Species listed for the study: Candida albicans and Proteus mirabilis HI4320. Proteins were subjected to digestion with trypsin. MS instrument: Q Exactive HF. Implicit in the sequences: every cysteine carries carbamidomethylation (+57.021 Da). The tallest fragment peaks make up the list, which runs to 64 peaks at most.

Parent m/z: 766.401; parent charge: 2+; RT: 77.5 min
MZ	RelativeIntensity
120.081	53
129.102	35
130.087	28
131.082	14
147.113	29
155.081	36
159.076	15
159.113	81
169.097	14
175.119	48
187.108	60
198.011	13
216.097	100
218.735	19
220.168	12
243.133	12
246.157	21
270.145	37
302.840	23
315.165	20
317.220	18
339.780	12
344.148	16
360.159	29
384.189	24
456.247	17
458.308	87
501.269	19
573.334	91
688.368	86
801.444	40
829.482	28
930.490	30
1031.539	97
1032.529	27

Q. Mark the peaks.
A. 216.097 (internal TN); 1031.539 (y9); 573.334 (y5); 458.308 (y4); 688.368 (y6); 159.113 (a2); 187.108 (b2); 175.119 (y1); 801.444 (y7); 270.145 (b3-H2O); 930.490 (y8); 384.189 (b4-H2O); 246.157 (y2); 315.165 (internal VTN); 501.269 (b5); 344.148 (internal LN(+0.98)D); 169.097 (b2-H2O); 243.133 (internal EL)

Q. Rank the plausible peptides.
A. SVTNVTELN(+0.98)DLVAR - 99%